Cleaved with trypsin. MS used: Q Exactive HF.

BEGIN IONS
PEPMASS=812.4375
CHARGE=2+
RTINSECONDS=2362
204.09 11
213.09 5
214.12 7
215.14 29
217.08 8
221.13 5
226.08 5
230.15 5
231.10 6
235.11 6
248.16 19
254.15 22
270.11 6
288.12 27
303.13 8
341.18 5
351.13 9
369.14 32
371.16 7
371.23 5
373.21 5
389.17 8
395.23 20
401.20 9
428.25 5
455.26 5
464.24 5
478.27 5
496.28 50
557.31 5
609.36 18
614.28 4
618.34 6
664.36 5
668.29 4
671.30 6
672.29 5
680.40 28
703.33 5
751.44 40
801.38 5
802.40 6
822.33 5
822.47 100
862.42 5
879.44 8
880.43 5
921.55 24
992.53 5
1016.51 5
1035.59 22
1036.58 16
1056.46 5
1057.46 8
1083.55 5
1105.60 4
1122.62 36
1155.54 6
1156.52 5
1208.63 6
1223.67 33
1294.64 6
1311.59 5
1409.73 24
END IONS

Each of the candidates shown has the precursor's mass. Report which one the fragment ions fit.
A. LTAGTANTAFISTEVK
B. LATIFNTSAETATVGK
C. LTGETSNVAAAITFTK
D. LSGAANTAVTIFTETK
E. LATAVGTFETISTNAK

The answer is C, LTGETSNVAAAITFTK. A count of matched b and y ions gives 2 for A, 0 for B, 16 for C, 1 for D and 0 for E.

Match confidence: confident
Labelled peaks:
248.16: y2
395.23: y3
496.28: y4
609.36: y5
680.40: y6
751.44: y7
822.47: y8
921.55: y9
1035.59: y10
1122.62: y11
1223.67: y12
1409.73: y14
215.14: b2
401.20: b4
703.33: b7
802.40: b8
230.15: y2-H2O
478.27: y4-H2O
1105.60: y11-NH3
254.15: b3-H2O
373.21: a4
213.09: int(ET-H2O)
214.12: int(NV)
231.10: int(ET)
270.11: int(TGE-H2O)
288.12: int(TGE)
303.13: int(TSN)
389.17: int(TGET)